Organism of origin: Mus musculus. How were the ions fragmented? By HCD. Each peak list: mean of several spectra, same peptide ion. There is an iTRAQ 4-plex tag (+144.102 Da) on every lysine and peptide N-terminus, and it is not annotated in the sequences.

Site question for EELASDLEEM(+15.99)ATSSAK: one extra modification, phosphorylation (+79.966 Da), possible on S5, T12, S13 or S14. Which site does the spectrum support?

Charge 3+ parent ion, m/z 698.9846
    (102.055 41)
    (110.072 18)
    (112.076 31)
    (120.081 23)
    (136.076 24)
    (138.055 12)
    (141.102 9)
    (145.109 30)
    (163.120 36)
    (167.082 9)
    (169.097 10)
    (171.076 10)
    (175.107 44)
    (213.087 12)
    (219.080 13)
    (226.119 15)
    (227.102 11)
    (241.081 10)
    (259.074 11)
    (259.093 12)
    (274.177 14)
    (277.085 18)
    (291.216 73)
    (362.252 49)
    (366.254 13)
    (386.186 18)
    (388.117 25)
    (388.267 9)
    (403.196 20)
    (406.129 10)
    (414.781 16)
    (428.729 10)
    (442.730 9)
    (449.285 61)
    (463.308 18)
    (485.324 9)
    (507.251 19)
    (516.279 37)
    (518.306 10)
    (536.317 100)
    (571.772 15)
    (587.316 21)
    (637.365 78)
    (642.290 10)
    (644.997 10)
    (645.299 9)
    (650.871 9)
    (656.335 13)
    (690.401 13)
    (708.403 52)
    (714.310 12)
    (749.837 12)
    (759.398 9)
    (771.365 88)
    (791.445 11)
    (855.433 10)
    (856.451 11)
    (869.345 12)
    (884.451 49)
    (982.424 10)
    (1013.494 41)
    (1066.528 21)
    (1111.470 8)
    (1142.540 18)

The evidence from y5 at 637.365, y6 at 708.403 and b6 at 869.345 fits S5 and not T12. The ion evidence from y4 at 536.317, y5 at 637.365 and y6 at 708.403 matches a modified S5 and not a modification on S13. A fit to y3 at 449.285, y4 at 536.317 and y5 at 637.365 is obtained with S5 and not with S14. Position of the modification: S5. Written out: EELAS(+79.97)DLEEM(+15.99)ATSSAK.

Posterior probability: 0.99
Assignments: 102.055 -> imm E; 145.109 -> cleaved tag; 219.080 -> M(+15.99)A internal; 241.081 -> EE-H2O internal; 259.074 -> EM(+15.99)-H2O internal; 259.093 -> EE internal; 277.085 -> EM(+15.99) internal; 291.216 -> y1; 362.252 -> y2; 388.117 -> EEM(+15.99)-H2O internal; 403.196 -> b2; 406.129 -> EEM(+15.99) internal; 449.285 -> y3; 516.279 -> b3; 518.306 -> y4-H2O; 536.317 -> y4; 587.316 -> b4; 637.365 -> y5; 656.335 -> b5-H3PO4; 708.403 -> y6; 771.365 -> b6-H3PO4; 791.445 -> y7-CH4SO; 855.433 -> y7; 869.345 -> b6; 884.451 -> b7-H3PO4; 982.424 -> b7; 1013.494 -> b8-H3PO4; 1111.470 -> b8; 1142.540 -> b9-H3PO4